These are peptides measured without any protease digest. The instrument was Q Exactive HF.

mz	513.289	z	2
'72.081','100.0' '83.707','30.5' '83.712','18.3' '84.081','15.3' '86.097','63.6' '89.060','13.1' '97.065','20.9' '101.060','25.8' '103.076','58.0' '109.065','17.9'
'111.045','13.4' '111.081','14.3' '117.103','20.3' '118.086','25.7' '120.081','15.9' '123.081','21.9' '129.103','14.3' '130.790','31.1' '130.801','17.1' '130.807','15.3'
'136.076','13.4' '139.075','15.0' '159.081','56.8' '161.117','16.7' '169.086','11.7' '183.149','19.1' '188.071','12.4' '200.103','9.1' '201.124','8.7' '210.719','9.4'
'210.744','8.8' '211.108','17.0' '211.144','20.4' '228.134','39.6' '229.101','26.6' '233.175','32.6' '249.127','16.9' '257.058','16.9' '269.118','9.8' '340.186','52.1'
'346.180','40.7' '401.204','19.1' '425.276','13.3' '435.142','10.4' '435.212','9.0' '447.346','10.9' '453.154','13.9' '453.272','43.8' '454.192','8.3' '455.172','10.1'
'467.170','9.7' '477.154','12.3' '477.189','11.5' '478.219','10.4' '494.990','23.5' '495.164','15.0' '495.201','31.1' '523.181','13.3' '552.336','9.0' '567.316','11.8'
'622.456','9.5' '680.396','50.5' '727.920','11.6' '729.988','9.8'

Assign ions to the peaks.
y1 118.086
y2 249.127
y3 346.180
b2 228.134
b5 567.316
b6 680.396
b2-NH3 211.108
PLE internal 340.186
PLEL internal 453.272
imm. V 72.081
imm. L/I 86.097

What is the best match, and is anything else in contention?
VQPLELPMV - near certain

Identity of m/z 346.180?
m/z 346.180 is due to y3, that is, the last 3 residues (PMV), charge 1+.

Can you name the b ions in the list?
b2, b5 and b6.